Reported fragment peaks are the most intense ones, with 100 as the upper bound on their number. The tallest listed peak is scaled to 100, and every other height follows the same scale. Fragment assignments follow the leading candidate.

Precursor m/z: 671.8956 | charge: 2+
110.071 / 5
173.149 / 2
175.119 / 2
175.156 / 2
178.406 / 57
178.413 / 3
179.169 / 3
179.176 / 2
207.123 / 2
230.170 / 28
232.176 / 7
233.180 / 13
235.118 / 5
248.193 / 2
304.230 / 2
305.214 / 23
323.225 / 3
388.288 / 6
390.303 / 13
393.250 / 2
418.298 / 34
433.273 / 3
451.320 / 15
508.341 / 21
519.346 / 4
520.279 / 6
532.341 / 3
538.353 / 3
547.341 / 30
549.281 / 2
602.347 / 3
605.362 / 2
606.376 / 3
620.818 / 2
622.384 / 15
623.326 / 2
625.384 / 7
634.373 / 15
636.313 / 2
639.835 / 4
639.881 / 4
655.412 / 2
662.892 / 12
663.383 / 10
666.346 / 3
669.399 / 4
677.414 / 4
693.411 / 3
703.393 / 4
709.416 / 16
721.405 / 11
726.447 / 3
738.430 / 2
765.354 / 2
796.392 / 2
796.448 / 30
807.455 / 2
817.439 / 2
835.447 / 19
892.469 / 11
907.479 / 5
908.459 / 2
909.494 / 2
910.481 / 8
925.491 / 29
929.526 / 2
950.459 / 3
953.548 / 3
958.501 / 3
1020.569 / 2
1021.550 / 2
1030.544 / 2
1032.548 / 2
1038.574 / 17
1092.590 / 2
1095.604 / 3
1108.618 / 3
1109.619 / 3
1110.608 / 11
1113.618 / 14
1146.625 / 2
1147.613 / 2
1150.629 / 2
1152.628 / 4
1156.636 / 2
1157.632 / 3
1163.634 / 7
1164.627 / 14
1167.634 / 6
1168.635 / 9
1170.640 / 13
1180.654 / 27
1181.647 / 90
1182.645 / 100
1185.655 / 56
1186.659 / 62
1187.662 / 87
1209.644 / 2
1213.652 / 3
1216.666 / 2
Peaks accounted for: y(1) +K[+304.2071] 451.320, y(2) +G 508.341, y(3) +N 622.384, y(4) +S 709.416, y(5) +S 796.448, y(6) +E 925.491, b(1) +[+304.2071]-L 418.298, b(2) +E 547.341, b(3) +S 634.373, b(4) +S 721.405, b(5) +N 835.447, b(6) +G 892.469, y(3)-NH3 605.362, y(6)-H2O 907.479, y(6)-NH3 908.459, b(4)-H2O 703.393, b(5)-H2O 817.439, a(1) 390.303, a(2) 519.346, a(3) 606.376, a(4) 693.411, a(5) 807.455, precursor-H2O++ 662.892, precursor-NH3++ 663.383, intact tag 305.214
ID: [+304.2071]-LESSNGK[+304.2071] - 0.99
Mods: a TMTpro tag on the N-terminus and a TMTpro tag on K7
Monoisotopic mass: 1341.7749 Da
Mass error: +1.3 ppm
Explained intensity: 30%
Bond coverage: 6 of 6
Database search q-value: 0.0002
Precursor neutral mass: 1341.777 Da
Order not fixed by the main ion series: none

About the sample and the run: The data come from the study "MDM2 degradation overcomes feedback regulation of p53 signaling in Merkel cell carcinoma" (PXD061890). Origin (species): Homo sapiens. Proteins were proteolysed with trypsin. The mass spectrometer used was Orbitrap Fusion Lumos, with HCD as the fragmentation method.